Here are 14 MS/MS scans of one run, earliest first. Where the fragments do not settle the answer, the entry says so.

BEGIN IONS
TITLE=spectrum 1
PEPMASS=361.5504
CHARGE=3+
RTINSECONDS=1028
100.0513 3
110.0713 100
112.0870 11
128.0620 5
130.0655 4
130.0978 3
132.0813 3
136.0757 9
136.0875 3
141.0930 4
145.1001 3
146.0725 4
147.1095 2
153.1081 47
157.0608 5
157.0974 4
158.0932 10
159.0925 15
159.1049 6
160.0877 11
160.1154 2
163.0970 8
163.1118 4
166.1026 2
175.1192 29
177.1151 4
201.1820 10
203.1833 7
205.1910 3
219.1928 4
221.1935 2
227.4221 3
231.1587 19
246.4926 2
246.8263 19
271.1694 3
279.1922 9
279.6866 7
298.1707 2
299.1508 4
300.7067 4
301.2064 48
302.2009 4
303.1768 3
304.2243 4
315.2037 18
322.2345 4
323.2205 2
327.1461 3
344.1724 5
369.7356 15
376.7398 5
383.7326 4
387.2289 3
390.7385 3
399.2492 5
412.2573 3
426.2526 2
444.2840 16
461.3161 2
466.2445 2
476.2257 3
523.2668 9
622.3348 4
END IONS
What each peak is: no assignments
Candidate sequences: no confident match

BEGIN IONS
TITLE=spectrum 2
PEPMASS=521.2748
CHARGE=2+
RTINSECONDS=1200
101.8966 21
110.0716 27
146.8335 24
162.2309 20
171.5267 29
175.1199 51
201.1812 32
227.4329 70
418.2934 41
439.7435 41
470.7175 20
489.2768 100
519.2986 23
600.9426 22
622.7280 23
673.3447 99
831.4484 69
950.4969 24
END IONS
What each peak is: no assignments
Candidate sequences: no peptide assigned

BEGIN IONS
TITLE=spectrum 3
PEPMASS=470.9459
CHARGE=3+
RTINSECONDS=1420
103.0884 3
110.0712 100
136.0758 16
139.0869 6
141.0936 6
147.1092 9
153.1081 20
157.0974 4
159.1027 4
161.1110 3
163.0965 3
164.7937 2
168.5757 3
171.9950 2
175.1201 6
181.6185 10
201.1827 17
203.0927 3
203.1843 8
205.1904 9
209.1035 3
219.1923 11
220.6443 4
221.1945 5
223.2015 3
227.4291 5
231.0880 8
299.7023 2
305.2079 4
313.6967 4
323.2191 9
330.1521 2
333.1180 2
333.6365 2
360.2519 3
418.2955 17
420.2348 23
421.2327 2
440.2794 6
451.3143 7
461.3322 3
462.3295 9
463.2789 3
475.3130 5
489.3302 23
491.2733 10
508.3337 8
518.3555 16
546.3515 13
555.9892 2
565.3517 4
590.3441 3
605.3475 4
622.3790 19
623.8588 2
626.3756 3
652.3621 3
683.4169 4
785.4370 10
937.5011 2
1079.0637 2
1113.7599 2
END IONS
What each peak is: no assignments
Candidate sequences: no reliable match

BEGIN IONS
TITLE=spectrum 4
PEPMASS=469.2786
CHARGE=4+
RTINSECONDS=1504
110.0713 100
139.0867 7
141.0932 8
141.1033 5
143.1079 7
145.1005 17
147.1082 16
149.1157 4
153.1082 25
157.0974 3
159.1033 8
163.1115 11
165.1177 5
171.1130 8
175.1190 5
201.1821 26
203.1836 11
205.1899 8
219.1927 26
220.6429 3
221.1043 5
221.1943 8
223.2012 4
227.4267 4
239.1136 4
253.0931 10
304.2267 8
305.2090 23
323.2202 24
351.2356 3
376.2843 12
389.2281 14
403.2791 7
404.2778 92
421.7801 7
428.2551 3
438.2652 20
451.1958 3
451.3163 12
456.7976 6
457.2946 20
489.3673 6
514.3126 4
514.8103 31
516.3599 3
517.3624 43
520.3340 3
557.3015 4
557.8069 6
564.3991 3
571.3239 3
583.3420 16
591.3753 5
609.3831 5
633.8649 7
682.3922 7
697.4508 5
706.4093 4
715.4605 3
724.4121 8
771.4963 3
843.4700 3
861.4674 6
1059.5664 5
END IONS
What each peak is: no assignments
Candidate sequences: no peptide assigned

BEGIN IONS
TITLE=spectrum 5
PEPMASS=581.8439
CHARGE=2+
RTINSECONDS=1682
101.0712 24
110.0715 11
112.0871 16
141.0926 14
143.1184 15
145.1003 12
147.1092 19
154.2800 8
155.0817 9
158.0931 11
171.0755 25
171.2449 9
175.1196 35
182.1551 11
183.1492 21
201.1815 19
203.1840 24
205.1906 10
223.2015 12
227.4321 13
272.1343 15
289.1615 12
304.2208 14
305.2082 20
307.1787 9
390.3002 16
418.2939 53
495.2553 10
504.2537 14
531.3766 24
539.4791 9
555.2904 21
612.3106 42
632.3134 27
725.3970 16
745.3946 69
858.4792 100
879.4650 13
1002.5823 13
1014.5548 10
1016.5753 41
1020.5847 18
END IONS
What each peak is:
101.07,Q immonium
112.09,R-17 immonium
158.09,y1-17
175.12,y1
272.13,y2-17
289.16,y2
390.30,a1
418.29,b1
504.25,y4
531.38,b2
632.31,y5
745.39,y6
Candidate sequences:
1. (itraq8)-ILQQSNR | 65%

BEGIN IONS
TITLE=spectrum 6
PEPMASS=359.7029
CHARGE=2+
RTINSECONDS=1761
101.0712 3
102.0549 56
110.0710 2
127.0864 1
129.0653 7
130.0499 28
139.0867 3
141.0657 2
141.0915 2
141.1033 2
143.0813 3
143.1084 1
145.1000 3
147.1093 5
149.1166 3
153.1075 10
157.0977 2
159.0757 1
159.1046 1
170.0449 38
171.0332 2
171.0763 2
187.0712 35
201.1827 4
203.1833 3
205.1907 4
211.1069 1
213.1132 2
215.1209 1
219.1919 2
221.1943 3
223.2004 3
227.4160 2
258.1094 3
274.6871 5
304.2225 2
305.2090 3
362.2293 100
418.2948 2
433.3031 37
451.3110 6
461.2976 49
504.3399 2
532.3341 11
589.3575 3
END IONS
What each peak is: no assignments
Candidate sequences: unknown

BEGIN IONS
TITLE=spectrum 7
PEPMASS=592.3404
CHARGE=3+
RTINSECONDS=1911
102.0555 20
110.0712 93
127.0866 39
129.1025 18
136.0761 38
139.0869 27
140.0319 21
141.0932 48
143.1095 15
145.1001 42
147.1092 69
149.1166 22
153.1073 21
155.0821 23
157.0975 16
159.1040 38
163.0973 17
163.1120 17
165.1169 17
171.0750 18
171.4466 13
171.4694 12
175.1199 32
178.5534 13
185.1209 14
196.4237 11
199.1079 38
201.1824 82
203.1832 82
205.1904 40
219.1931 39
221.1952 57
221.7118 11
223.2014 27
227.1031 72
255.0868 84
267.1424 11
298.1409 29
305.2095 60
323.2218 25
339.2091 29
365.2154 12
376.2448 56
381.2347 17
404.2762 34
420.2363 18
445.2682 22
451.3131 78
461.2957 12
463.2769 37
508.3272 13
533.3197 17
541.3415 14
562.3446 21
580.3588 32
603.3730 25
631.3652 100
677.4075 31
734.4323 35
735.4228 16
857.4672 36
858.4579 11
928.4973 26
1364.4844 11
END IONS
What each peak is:
102.06,E immonium
305.21,whole tag
339.21,y3(2+)
376.24,b1
445.27,b2-18
451.31,y1
463.28,b2
562.34,y2-18
580.36,y2
603.37,a4
631.37,b4
677.41,y3
734.43,y4
857.47,b6
928.50,b7
Candidate sequences:
1. (itraq8)-ASPAPEALGPEK(itraq8) | 99%

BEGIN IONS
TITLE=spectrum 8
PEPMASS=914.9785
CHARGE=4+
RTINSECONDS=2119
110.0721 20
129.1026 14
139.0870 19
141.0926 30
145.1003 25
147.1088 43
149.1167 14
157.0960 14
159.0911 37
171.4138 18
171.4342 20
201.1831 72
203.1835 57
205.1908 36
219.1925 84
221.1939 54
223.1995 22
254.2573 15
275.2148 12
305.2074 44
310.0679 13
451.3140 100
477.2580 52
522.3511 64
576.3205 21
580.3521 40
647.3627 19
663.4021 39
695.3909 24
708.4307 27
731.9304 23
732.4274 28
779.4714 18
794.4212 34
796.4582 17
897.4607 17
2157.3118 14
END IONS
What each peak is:
110.07,H immonium
159.09,W immonium
451.31,y1
477.26,b2
522.35,y2
576.32,b3
647.36,b4
663.40,b7(2+)
708.43,y3
731.93,b8(2+)
732.43,b8(2+) iso1
779.47,y4
Candidate sequences:
1. (itraq8)-GDVAFVK(itraq8)HQTVTQNTNGNNDEAWAK(itraq8) | 90%

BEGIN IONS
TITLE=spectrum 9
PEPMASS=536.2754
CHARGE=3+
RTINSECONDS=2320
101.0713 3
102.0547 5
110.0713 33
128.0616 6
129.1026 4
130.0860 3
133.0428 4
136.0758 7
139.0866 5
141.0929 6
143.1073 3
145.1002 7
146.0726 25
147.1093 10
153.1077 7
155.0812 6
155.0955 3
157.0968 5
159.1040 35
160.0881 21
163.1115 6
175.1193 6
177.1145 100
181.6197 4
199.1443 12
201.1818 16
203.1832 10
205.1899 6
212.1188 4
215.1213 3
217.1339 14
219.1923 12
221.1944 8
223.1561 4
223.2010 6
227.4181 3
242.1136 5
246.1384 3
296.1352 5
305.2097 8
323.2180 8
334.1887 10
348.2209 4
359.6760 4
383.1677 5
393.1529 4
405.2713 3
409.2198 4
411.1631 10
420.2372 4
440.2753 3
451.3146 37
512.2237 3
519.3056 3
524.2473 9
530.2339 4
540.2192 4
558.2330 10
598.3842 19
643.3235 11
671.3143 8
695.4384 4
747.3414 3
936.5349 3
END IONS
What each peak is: no assignments
Candidate sequences: none found

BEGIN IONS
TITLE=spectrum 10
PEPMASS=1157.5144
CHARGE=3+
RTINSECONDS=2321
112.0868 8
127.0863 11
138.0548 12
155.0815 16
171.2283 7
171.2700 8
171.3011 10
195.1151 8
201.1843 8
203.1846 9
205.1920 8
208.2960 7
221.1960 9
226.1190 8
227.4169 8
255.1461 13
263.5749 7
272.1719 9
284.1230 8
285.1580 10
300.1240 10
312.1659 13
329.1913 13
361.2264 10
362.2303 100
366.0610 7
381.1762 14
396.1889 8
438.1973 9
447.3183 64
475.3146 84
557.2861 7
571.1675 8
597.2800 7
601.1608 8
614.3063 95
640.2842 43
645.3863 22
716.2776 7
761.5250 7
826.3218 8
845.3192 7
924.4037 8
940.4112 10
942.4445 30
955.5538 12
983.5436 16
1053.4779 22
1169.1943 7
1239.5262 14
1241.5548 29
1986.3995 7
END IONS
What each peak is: no assignments
Candidate sequences: unidentified

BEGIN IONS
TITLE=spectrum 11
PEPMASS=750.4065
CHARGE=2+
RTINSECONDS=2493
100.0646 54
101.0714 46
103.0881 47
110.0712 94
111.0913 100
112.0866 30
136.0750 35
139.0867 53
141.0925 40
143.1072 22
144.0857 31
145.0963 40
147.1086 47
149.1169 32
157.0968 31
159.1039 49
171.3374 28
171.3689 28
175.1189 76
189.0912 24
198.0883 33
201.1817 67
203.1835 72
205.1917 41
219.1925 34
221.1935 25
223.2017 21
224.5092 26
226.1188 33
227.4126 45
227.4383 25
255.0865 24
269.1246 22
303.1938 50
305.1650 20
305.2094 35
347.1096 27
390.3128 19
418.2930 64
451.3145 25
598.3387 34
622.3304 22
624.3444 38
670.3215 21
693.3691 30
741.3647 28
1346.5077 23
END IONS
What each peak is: no assignments
Candidate sequences: no reliable match

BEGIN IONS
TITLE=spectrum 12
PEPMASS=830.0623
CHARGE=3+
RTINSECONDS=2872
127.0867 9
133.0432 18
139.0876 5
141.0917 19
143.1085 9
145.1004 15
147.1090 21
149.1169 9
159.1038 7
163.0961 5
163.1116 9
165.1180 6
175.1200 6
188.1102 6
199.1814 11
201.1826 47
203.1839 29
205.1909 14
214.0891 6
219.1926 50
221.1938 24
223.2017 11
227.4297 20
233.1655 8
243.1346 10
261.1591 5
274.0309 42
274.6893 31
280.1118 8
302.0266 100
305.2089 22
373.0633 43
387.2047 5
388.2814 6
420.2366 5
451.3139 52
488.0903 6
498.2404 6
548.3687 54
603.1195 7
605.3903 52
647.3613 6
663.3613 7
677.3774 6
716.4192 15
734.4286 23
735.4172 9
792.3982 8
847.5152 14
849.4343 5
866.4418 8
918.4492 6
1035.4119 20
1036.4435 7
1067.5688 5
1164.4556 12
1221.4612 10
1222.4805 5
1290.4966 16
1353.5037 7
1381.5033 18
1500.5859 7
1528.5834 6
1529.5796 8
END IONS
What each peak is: no assignments
Candidate sequences: not identified

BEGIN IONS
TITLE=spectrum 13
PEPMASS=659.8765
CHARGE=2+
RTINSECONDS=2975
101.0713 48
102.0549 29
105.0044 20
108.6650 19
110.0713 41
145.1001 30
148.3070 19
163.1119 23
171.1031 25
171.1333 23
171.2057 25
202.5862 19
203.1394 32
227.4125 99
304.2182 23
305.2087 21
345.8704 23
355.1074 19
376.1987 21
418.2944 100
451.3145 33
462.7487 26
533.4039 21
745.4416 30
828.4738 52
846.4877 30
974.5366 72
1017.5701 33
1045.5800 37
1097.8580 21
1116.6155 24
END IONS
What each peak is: no assignments
Candidate sequences: no peptide assigned

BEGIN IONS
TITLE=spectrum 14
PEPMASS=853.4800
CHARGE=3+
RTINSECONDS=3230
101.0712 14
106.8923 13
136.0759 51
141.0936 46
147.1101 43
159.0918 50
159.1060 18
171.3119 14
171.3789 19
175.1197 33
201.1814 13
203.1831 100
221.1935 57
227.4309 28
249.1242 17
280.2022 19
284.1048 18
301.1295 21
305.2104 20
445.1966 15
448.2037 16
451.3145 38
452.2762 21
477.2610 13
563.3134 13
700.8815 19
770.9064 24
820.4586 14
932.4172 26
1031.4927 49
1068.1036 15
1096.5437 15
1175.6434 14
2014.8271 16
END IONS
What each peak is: no assignments
Candidate sequences: none found

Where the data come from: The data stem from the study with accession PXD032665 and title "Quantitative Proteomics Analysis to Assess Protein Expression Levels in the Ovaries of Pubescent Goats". Species sampled: Capra hircus. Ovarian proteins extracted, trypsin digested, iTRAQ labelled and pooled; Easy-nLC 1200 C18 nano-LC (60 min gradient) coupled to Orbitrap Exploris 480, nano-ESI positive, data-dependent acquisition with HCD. The enzyme used for digestion was trypsin.